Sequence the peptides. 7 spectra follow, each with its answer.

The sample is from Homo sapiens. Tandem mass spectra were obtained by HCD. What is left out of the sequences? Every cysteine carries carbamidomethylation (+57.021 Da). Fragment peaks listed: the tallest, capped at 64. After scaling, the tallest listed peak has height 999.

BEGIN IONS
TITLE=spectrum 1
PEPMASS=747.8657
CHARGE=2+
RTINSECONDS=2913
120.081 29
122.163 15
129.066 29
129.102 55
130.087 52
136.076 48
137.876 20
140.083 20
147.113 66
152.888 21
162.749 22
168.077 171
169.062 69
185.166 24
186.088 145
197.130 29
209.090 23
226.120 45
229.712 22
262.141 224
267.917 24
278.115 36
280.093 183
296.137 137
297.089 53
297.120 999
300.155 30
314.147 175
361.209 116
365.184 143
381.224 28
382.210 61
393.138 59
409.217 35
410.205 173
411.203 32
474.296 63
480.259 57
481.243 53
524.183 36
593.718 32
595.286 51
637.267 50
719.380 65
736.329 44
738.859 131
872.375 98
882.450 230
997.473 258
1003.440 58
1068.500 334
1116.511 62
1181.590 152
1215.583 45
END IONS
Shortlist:
* QGQLADYNMLVDK	confident
Elemental formula: C64H103N17O22S
Backbone bonds with an ion: 10 of 12
Fragment annotation:
* 297.120 = b3-17
* 1068.500 = y9
* 997.473 = y8
* 882.450 = y7
* 262.141 = y2
* 314.147 = b3
* 410.205 = b4-17
* 168.077 = b2-18
* 1181.590 = y10
* 186.088 = b2
* 296.137 = b3-18
* 738.859 = parent-18(2+)
* 361.209 = y3
* 169.062 = b2-17
* 147.113 = y1
* 719.380 = y6
* 474.296 = y4
* 1116.511 = b10-18
* 1003.440 = b9-18
* 480.259 = b5-18
* 129.102 = y1-18
* 481.243 = b5-17
* 130.087 = y1-17
* 595.286 = b6-18
* 136.076 = imm(Y)
* 1215.583 = b11-18
* 524.183 = DYNM internal
* 278.115 = YN internal
* 409.217 = b4-18
* 300.155 = LAD internal

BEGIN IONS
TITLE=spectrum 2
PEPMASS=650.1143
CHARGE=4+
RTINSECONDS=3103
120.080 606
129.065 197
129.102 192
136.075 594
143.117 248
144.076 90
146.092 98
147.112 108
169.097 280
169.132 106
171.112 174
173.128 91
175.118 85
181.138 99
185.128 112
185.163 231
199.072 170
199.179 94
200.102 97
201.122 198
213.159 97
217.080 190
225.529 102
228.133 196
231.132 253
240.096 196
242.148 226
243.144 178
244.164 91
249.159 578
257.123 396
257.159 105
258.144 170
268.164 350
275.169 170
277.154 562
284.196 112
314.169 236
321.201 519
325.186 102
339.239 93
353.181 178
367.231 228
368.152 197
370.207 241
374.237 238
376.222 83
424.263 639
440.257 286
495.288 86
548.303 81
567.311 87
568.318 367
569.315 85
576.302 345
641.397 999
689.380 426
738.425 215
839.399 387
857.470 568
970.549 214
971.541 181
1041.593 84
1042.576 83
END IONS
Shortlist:
* IYVAELIQQLQQQALSEPAVVQK with an M+1 precursor	probable
Elemental formula: C117H194N30O36
Backbone bonds with an ion: 11 of 22
Fragment annotation:
* 641.397 = y6
* 136.075 = imm(Y)
* 249.159 = a2
* 857.470 = y8
* 277.154 = b2
* 321.201 = y6(2+)
* 689.380 = b6
* 268.164 = PAV internal
* 576.302 = b5
* 370.207 = IQQ internal
* 374.237 = y3
* 314.169 = AEL internal
* 367.231 = PAVV internal
* 970.549 = y9
* 129.102 = y1-18
* 275.169 = y2
* 258.144 = y2-17
* 147.112 = y1
* 257.159 = y2-18
* 495.288 = PAVVQ internal
* 1041.593 = y10
* 376.222 = b3
* 548.303 = a5

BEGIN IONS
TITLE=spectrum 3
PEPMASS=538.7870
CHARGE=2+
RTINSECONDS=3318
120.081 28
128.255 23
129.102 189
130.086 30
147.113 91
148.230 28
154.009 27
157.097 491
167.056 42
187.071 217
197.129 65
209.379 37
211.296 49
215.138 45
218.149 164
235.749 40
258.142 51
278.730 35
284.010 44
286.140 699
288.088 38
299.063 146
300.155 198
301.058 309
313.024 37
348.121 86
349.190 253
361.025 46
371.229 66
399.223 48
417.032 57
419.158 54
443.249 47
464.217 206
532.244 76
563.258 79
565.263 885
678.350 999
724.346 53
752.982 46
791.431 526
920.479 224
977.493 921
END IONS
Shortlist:
* VGEIITDMAK	confident
Elemental formula: C46H81N11O16S
Backbone bonds with an ion: 9 of 9
Fragment annotation:
* 678.350 = y6
* 977.493 = y9
* 565.263 = y5
* 286.140 = b3
* 791.431 = y7
* 157.097 = b2
* 349.190 = y3
* 920.479 = y8
* 187.071 = GE internal
* 464.217 = y4
* 300.155 = GEI internal
* 129.102 = a2
* 218.149 = y2
* 147.113 = y1
* 348.121 = TDM internal
* 371.229 = a4
* 197.129 = IT-18 internal
* 419.158 = TDMA internal
* 258.142 = a3
* 399.223 = b4
* 443.249 = IITD internal
* 215.138 = IT internal
* 130.086 = y1-17

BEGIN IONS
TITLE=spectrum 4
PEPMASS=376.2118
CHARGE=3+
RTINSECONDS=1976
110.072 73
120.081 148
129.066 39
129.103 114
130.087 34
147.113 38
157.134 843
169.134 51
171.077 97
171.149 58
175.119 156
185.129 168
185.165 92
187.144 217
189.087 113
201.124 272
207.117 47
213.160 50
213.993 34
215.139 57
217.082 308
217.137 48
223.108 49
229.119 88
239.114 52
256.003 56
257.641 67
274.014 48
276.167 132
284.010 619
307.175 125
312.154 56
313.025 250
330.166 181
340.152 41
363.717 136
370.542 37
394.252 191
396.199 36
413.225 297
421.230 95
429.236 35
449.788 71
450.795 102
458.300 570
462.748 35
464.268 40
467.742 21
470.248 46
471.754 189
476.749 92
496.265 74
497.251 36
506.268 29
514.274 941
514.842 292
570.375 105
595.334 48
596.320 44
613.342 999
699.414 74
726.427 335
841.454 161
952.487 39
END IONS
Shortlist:
* ALTDIVTHTR	confident
Elemental formula: C48H83N15O16
Backbone bonds with an ion: 8 of 9
Fragment annotation:
* 613.342 = y5
* 514.274 = y4
* 157.134 = a2
* 726.427 = y6
* 217.082 = TD internal
* 413.225 = y3
* 201.124 = VT internal
* 187.144 = LT-28 internal
* 471.754 = y8(2+)
* 330.166 = LTD internal
* 185.129 = b2
* 841.454 = y7
* 175.119 = y1
* 363.717 = y6(2+)
* 276.167 = y2
* 307.175 = y5(2+)
* 189.087 = TD-28 internal
* 421.230 = y7(2+)
* 185.165 = IV-28 internal
* 229.119 = DI internal
* 496.265 = y4-18
* 110.072 = imm(H)
* 257.641 = y4(2+)
* 215.139 = LT internal
* 312.154 = LTD-18 internal
* 239.114 = TH internal
* 213.160 = IV internal
* 207.117 = y3(2+)
* 596.320 = y5-17
* 396.199 = y3-17
* 497.251 = y4-17
* 429.236 = TDIV internal
* 462.748 = y8-18(2+)

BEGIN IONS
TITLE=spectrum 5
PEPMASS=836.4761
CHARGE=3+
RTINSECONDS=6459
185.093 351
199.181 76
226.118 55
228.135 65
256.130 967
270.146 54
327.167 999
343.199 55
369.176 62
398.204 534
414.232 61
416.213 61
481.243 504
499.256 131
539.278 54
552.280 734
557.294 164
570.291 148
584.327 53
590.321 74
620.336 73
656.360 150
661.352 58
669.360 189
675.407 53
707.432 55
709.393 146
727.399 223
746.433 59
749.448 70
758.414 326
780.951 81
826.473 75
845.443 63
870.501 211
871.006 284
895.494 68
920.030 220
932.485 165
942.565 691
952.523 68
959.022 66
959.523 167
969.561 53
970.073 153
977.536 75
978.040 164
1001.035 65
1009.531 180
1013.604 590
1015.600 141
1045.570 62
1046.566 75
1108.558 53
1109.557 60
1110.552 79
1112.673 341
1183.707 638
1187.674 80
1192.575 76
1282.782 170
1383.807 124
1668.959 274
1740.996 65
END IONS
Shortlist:
* [Acetyl]-AAAAATAVVAPTSTVAVAPVASALEKK	confident
Elemental formula: C111H191N29O36
Backbone bonds with an ion: 17 of 26
Fragment annotation:
* 327.167 = b4
* 256.130 = b3
* 552.280 = b7-18
* 942.565 = y9
* 1183.707 = y12
* 1013.604 = y10
* 398.204 = b5
* 481.243 = b6-18
* 185.093 = b2
* 1112.673 = y11
* 871.006 = y18(2+) iso1
* 1668.959 = y17
* 920.030 = y19(2+)
* 870.501 = y18(2+)
* 669.360 = b8
* 1282.782 = y13
* 557.294 = PTSTVA internal
* 570.291 = b7
* 499.256 = b6
* 1383.807 = y14
* 826.473 = y17-17(2+)
* 228.135 = a3
* 746.433 = y7
* 343.199 = ATAV internal
* 270.146 = APT internal
* 675.407 = y6
* 969.561 = y20(2+)

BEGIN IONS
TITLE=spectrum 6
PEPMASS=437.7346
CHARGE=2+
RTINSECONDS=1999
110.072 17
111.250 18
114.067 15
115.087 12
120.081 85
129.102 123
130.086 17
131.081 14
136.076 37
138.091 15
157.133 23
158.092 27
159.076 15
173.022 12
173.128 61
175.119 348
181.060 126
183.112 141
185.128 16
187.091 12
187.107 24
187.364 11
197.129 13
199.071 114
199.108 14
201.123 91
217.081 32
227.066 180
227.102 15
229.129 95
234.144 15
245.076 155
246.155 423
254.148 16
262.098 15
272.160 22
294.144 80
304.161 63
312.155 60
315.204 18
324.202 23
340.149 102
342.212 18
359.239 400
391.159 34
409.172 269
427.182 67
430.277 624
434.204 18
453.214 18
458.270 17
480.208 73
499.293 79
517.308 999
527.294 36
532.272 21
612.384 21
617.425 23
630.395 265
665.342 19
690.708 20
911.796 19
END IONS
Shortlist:
* [Acetyl]-SDISALAR	confident
Elemental formula: C36H63N11O14
Backbone bonds with an ion: 6 of 7
Fragment annotation:
* 517.308 = y5
* 430.277 = y4
* 246.155 = y2
* 359.239 = y3
* 175.119 = y1
* 630.395 = y6
* 227.066 = b2-18
* 245.076 = b2
* 183.112 = IS-18 internal
* 340.149 = b3-18
* 229.129 = y2-17
* 201.123 = IS internal
* 499.293 = y5-18
* 427.182 = b4-18
* 173.128 = IS-28 internal
* 217.081 = a2
* 158.092 = y1-17
* 157.133 = AL-28 internal
* 272.160 = ISA internal
* 612.384 = y6-18
* 342.212 = y3-17
* 185.128 = AL internal
* 254.148 = ISA-18 internal
* 159.076 = SA internal
* 131.081 = SA-28 internal

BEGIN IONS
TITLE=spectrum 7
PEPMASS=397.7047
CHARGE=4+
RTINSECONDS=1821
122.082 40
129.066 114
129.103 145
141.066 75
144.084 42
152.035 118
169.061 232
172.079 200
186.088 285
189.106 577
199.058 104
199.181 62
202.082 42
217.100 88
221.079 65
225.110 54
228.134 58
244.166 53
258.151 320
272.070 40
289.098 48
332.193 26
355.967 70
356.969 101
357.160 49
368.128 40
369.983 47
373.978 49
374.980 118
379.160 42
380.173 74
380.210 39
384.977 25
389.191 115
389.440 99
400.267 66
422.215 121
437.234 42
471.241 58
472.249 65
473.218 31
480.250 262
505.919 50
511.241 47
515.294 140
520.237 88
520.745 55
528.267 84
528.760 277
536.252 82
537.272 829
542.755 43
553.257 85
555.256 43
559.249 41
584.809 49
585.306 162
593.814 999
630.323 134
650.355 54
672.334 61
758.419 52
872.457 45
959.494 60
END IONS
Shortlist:
* QCIINSNKDDRPK	confident
Elemental formula: C64H110N22O23S
Backbone bonds with an ion: 10 of 12
Fragment annotation:
* 593.814 = y10(2+)
* 537.272 = y9(2+)
* 258.151 = y4(2+)
* 528.760 = y9-17(2+)
* 480.250 = y8(2+)
* 585.306 = y10-17(2+)
* 129.103 = y1-18
* 515.294 = y4
* 630.323 = y5
* 528.267 = y9-18(2+)
* 400.267 = y3
* 959.494 = y8
* 228.134 = IN internal
* 471.241 = y8-18(2+)
* 650.355 = y11(2+)
* 244.166 = y2
* 758.419 = y6
* 584.809 = y10-18(2+)
* 289.098 = b2
* 872.457 = y7
* 202.082 = NS internal
* 272.070 = b2-17